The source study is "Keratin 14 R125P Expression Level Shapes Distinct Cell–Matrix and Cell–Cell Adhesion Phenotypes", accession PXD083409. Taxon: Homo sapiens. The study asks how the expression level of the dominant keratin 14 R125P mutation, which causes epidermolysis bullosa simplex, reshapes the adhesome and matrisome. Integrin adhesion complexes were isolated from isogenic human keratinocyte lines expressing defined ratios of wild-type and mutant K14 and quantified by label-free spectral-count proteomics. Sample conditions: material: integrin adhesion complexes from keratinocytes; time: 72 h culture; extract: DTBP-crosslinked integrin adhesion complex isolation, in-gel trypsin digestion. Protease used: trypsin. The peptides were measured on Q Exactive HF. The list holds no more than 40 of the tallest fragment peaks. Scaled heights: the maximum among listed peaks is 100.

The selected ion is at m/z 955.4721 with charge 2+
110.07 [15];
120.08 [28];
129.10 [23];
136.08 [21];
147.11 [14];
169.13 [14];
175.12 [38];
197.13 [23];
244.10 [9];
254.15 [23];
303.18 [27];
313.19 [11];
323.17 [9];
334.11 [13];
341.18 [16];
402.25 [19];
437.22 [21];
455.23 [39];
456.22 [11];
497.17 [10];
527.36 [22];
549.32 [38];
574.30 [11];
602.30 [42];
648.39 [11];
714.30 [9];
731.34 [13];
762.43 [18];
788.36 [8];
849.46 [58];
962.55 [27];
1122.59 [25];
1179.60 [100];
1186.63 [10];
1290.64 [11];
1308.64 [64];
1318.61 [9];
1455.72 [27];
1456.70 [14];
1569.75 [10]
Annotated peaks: 120.08 imm F, 169.13 a2, 175.12 y1, 197.13 b2, 254.15 b3, 303.18 y2, 313.19 a4, 323.17 b4-H2O, 341.18 b4, 402.25 y3, 437.22 b5-H2O, 455.23 b5, 549.32 y4, 574.30 a6, 602.30 b6, 648.39 y5, 731.34 b7, 762.43 y6, 788.36 b8, 849.46 y7, 962.55 y8, 1179.60 y10, 1290.64 y11-H2O, 1308.64 y11, 1455.72 y12, 1569.75 y13
Assignment: [Delta:H(2)C(2)]-LGGSNFEGC[Carbamidomethyl]ISNVFVQR (confidence 0.90)
PTMs: an acetaldehyde adduct on the N-terminus and carbamidomethylation on C9
Calculated monoisotopic mass: 1908.9152 Da
Bonds covered: 15 of 16
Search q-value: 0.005
Protein match: Laminin subunit alpha-3 (LAMA3, Q16787)
Protein positions: 2887-2903
Observed mass: 1908.930 Da
Order not fixed by the main ion series: L1-G2